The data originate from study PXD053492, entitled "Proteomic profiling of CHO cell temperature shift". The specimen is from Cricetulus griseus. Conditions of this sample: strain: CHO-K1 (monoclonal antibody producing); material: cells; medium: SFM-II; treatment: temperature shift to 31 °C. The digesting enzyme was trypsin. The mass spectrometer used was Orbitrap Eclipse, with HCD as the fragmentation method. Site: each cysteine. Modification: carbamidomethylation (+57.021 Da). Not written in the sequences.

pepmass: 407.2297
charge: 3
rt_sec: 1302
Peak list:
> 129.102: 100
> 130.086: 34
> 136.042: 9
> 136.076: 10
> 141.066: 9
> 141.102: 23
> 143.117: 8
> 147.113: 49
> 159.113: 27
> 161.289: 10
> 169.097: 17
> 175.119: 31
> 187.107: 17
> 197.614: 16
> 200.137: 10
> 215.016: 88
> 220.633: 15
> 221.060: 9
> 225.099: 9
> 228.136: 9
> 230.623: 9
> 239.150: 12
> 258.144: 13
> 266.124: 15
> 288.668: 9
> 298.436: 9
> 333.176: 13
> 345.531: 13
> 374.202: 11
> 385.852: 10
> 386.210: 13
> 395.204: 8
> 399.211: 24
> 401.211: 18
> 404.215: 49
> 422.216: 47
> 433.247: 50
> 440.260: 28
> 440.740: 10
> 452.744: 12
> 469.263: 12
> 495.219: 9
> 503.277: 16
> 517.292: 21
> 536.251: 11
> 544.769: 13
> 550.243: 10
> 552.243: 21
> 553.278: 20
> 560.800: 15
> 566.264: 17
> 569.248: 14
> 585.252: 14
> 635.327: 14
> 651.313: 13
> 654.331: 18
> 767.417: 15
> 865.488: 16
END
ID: VSPAPAKEPPAR [90%]
Mods: none; Explained intensity: 19%; Cleavages seen: 4 of 11; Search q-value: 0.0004; Neutral mass: 1218.667 Da; Stretches of unproven order: V1-S2, P3-A4, P5-E8, P9-A11
Fragment annotation: 433.25 [y8++]; 175.12 [y1]; 440.26 [y4]; 159.11 [a2]; 517.29 [y10++]; 187.11 [b2]; 169.10 [b2-H2O]; 865.49 [y8]; 220.63 [y4++]